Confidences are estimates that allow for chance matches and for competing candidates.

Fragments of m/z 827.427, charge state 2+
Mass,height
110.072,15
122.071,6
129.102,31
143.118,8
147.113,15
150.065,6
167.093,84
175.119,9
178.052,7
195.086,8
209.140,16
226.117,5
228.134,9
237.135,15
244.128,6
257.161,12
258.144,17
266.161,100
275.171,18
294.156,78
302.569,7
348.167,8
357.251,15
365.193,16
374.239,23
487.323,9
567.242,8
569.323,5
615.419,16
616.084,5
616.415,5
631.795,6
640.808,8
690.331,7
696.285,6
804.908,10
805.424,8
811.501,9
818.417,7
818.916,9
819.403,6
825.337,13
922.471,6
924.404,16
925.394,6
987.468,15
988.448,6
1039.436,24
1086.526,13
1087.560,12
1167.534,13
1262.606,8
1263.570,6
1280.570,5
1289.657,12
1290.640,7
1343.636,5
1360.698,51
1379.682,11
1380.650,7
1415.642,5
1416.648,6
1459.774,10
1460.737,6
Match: H[+57.0215]VASDEEVDKIVQK (more likely than not, 75%) / [+57.0215]-HVASDEEVDKIVQK (less likely, 15%)
Observed mass: 1652.839 Da
Peak identities for the leading candidate:
266.16: a2
167.09: a1
294.16: b2
1360.70: y12
129.10: y1-H2O
1039.44: b9
374.24: y3
275.17: y2
258.14: y2-NH3
615.42: y5
365.19: b3
924.40: b8
147.11: y1
110.07: Imm-H
825.34: b7
1167.53: b10
257.16: y2-H2O
1289.66: y11
1379.68: b12
1459.77: y13
811.50: y7-H2O
228.13: VQ internal
487.32: y4
818.92: p-NH3²⁺
1262.61: b11-H2O
640.81: b11²⁺
818.42: p-H2O²⁺
244.13: DK internal
1263.57: b11-NH3
696.29: b6

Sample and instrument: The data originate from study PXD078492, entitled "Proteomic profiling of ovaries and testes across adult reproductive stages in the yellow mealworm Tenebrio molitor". The sample material stems from Tenebrio molitor. Conditions of this sample: material: ovary; time: 1 days post-eclosion. Protein digestion was performed with trypsin. Tandem mass spectra were obtained on Q Exactive HF by means of HCD fragmentation.